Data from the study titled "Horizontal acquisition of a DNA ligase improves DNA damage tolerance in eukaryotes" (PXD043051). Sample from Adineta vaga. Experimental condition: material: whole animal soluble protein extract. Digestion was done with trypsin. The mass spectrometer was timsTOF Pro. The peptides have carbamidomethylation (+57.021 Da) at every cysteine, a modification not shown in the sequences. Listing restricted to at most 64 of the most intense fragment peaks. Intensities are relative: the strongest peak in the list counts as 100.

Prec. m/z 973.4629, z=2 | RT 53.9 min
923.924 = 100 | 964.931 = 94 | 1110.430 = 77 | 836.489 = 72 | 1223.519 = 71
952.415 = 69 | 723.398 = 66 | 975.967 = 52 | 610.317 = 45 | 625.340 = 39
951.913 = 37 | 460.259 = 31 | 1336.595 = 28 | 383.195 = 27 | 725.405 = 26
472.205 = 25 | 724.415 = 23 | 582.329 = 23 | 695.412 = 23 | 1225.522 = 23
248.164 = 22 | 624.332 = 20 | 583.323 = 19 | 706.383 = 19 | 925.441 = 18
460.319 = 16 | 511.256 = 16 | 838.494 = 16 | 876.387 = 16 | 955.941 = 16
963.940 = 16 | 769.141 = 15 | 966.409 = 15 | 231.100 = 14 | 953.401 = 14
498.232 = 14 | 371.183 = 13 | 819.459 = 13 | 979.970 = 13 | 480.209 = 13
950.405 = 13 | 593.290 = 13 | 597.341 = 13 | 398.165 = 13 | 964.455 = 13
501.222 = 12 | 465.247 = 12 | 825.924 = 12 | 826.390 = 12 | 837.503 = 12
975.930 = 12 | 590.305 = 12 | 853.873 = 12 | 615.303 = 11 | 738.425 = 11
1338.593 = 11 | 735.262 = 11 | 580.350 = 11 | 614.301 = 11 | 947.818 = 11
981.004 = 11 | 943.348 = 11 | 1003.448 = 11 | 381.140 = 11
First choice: VPGENLLICCSNEGEVR (0.90)
Modified residues: only the fixed ones; Formula: C79H132N24O29S2; Calculated monoisotopic mass: 1944.9033 Da; Precursor error: +4.1 ppm; Explained intensity: 50%; Bonds covered: 7 of 16; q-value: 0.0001
What each peak is:
923.924 = 100 = y16++ | 964.931 = 94 = prec-NH3++ | 1110.430 = 77 = y9 | 836.489 = 72 = b8 | 1223.519 = 71 = y10
952.415 = 69 = ? | 723.398 = 66 = b7 | 975.967 = 52 = ? | 610.317 = 45 = b6 | 625.340 = 39 = ?
951.913 = 37 = ? | 460.259 = 31 = y4 | 1336.595 = 28 = y11 | 383.195 = 27 = b4 | 725.405 = 26 = ?
472.205 = 25 = ? | 724.415 = 23 = ? | 582.329 = 23 = a6 | 695.412 = 23 = a7 | 1225.522 = 23 = ?
248.164 = 22 = ? | 624.332 = 20 = PGENLL internal | 583.323 = 19 = ? | 706.383 = 19 = b7-NH3 | 925.441 = 18 = ?
460.319 = 16 = ? | 511.256 = 16 = ? | 838.494 = 16 = ? | 876.387 = 16 = ? | 955.941 = 16 = ?
963.940 = 16 = ? | 769.141 = 15 = ? | 966.409 = 15 = ? | 231.100 = 14 = ? | 953.401 = 14 = ?
498.232 = 14 = ? | 371.183 = 13 = ? | 819.459 = 13 = b8-NH3 | 979.970 = 13 = ? | 480.209 = 13 = b5-NH3
950.405 = 13 = y8 | 593.290 = 13 = b6-NH3 | 597.341 = 13 = ? | 398.165 = 13 = PGEN internal | 964.455 = 13 = prec-H2O++
501.222 = 12 = ? | 465.247 = 12 = ? | 825.924 = 12 = ? | 826.390 = 12 = ? | 837.503 = 12 = ?
975.930 = 12 = ? | 590.305 = 12 = ? | 853.873 = 12 = ? | 615.303 = 11 = ? | 738.425 = 11 = ?
1338.593 = 11 = ? | 735.262 = 11 = ? | 580.350 = 11 = ? | 614.301 = 11 = ? | 947.818 = 11 = ?
981.004 = 11 = ? | 943.348 = 11 = ? | 1003.448 = 11 = ? | 381.140 = 11 = ?